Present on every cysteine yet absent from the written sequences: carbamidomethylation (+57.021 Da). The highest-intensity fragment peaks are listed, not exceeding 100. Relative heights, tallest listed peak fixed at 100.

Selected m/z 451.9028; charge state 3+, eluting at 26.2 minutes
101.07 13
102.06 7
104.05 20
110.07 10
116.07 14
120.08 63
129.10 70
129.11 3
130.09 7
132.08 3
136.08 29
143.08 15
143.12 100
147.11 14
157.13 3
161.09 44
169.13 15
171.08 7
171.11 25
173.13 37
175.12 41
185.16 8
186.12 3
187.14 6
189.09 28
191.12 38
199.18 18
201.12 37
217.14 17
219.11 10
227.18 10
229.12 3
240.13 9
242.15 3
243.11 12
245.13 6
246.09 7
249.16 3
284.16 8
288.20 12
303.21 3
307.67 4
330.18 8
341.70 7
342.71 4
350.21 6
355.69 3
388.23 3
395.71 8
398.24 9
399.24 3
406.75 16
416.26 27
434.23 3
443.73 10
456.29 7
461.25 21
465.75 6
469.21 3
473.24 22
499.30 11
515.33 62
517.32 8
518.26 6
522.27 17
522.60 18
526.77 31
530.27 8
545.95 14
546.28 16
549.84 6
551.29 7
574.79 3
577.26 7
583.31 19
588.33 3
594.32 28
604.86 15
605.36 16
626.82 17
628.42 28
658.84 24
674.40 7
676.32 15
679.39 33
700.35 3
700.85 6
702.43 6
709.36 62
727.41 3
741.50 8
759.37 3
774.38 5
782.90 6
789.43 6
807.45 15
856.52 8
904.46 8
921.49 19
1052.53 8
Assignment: TSLMNQYVNRK
Confidence: confident
Could also be: -
Precursor mass error: -0.4 ppm
Share of listed intensity explained: 29%
Cleavages seen: 8 of 10
Measured neutral mass: 1352.687 Da
Residues the ladder does not order: Y7-N9
Peak labels: imm Q 101.07; imm M 104.05; y1-H2O 129.10; imm R 129.11; y1-NH3 130.09; imm Y 136.08; y1 147.11; a2 161.09; b2-H2O 171.08; b2 189.09; b3-H2O 284.16; y2 303.21; y6-NH3 2+ 395.71; y7 2+ 461.25; y4-NH3 499.30; y8-NH3 2+ 518.26; y8 2+ 526.77; y9-NH3 2+ 574.79; y9 2+ 583.31; y10 2+ 626.82; y5 679.39; y6 807.45; y7-NH3 904.46; y7 921.49; y8 1052.53

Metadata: The peptides come from proteins digested with trypsin. These spectra were measured on Q Exactive HF.